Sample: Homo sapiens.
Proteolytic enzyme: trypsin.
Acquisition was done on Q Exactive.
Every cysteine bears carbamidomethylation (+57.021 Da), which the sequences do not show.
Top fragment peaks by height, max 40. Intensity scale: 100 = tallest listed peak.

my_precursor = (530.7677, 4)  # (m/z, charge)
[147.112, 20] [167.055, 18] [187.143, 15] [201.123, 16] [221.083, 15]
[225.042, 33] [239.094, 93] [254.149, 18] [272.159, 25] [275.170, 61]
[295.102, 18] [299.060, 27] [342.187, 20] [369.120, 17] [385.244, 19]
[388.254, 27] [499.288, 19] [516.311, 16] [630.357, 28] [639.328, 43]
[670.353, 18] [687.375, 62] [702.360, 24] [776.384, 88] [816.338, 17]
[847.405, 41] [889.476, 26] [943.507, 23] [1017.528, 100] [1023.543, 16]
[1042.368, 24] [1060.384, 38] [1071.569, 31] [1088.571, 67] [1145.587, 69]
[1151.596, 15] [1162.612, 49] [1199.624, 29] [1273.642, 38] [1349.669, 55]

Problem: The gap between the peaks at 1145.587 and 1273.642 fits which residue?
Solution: Peak-to-peak difference 128.055; matches glutamine (Q), residue mass 128.059.

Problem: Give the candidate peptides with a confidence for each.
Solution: M[+15.9949]REIVLTQTGQCGNQIGAK
Match probability: 99%

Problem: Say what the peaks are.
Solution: 147.112: y1; 201.123: y2-NH3; 275.170: y3; 388.254: y4; 499.288: y5-NH3; 516.311: y5; 630.357: y6; 670.353: y7-NH3; 687.375: y7; 847.405: y8; 1088.571: b9; 1145.587: b10; 1273.642: b11

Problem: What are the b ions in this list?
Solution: b9, b10 and b11.

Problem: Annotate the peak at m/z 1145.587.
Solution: Peak at m/z 1145.587, assigned b10: the first 10 residues (MREIVLTQTG), charge 1+.

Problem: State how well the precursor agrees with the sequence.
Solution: Referenced to the computed m/z of 530.7701, the error is -4.6 ppm.

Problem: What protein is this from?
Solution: Tubulin beta 8B (TUBB8B, A6NNZ2), residues 1 to 19.